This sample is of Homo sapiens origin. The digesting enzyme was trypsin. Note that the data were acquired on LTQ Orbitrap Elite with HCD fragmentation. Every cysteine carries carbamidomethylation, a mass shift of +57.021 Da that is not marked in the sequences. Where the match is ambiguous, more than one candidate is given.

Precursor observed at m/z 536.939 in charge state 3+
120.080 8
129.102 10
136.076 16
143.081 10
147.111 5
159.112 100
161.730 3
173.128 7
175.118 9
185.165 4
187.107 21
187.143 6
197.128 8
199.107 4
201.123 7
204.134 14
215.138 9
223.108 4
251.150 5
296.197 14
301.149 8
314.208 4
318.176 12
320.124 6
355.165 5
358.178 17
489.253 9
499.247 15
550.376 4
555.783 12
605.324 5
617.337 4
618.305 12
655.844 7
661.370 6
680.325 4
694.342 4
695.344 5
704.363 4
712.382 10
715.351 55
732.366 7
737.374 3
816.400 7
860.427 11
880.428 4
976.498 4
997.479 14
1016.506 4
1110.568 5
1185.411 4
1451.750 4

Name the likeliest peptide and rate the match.
1) AASSYLSLTPEQWR [0.99]

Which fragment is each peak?
Imm-Y = 136.076, b2 = 143.081, y1 = 175.118, int LSL-H2O = 296.197, int LSL = 314.208, y5^2+ = 358.178, y3 = 489.253, y4 = 618.305, b7 = 680.325, y5 = 715.351, y6 = 816.400, y8 = 1016.506